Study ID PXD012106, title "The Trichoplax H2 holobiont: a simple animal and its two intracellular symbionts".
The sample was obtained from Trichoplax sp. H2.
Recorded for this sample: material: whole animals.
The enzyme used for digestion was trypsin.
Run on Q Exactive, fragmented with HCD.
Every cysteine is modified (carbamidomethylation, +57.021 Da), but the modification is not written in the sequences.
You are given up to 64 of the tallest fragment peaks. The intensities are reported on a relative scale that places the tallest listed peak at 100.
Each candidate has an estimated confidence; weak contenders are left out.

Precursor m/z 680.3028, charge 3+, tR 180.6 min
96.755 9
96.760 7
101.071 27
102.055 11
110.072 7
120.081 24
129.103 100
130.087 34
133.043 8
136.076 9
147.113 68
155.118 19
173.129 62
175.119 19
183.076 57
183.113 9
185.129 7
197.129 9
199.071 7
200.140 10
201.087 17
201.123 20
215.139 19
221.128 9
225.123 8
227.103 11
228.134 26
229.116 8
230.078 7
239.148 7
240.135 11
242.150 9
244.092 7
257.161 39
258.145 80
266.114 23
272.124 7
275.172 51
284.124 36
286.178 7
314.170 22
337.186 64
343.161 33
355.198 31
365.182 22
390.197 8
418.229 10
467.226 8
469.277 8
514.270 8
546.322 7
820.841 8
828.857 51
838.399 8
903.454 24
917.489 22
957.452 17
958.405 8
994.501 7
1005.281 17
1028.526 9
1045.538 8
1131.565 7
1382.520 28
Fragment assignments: {"Q immonium": 101.071, "F immonium": 120.081, "y1-H2O": 129.103, "y1-NH3": 130.087, "C(cam) immonium": 133.043, "y1": 147.113, "b2": 183.076, "y2-H2O": 257.161, "y2-NH3": 258.145, "b3-H2O": 266.114, "VGD internal": 272.124, "y2": 275.172, "b3": 284.124, "b4-H2O": 365.182, "y3": 390.197, "y14 2+": 828.857, "y7": 838.399, "y8": 994.501}
Top hit: [-17.0265]-QATVGDCNTDRPGFFDQK
Certainty: highly likely
Calculated mass: 2037.8851 Da | Error: +0.7 ppm | Matched intensity: 49% | Cleavages seen: 8 of 17 | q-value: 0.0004 | Neutral mass: 2037.887 Da | Order not shown by the fragments: Q1-A2, G5-D10, P12-F15